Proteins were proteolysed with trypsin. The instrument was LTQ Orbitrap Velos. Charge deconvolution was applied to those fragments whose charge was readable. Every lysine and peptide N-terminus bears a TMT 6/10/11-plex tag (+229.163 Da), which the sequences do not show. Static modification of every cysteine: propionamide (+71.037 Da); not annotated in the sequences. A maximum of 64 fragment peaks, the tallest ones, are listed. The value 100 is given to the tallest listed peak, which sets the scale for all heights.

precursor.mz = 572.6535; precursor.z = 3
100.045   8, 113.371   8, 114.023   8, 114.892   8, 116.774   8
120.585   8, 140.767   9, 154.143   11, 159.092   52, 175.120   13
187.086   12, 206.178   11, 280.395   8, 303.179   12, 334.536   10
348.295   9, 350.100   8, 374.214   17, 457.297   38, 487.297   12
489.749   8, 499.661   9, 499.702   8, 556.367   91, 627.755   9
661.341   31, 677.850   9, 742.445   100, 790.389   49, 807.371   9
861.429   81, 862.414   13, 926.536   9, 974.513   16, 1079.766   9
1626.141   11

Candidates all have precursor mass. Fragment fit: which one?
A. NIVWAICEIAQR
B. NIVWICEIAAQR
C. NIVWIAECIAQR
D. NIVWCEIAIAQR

C, NIVWIAECIAQR.

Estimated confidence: very high
Assigned peaks:
ion	m/z
imm(W)	159.092
y1	175.120
y2	303.179
y3	374.214
b2	457.297
y4	487.297
b3	556.367
y5	661.341
b4	742.445
y6	790.389
y7	861.429
y8	974.513